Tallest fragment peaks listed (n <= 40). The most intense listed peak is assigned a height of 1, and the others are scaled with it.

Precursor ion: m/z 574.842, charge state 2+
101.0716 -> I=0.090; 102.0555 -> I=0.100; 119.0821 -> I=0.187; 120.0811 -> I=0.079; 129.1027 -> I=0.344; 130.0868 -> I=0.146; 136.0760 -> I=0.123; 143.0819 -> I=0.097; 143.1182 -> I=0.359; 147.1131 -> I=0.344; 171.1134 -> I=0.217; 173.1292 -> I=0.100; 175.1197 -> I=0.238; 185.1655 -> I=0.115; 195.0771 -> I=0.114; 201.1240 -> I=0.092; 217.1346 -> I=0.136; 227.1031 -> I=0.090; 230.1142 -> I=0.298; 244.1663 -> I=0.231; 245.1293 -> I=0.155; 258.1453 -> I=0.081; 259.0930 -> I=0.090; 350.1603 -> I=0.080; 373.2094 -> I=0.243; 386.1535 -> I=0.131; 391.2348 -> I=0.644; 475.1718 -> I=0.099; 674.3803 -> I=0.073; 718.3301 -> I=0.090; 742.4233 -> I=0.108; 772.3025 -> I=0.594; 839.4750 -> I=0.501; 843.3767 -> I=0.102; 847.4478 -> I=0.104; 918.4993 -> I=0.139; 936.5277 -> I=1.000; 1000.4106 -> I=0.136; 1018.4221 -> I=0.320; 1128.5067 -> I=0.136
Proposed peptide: VLPPGQTAPLR, high, 90%
Modified residues: none | Backbone bonds with an ion: 4 of 10 | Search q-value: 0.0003 | Protein: Activity-dependent neuroprotector homeobox protein 2 (ADNP2, Q6IQ32) | Observed mass: 1147.669 Da
Interpreted peaks:
101.07	imm. Q
175.12	y1
185.17	a2
742.42	y7
839.48	y8
918.50	y9-H2O
936.53	y9

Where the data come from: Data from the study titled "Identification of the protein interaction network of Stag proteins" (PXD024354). The sample originates from Homo sapiens. The sample: strain: HCT116 RAD21-mAID-mClover OsTIR1; material: chromatin-bound protein immunoprecipitate. Digestion: trypsin. Measurements were performed with Q Exactive as the instrument. Fragments with a clear isotope pattern were recalculated as singly charged ions.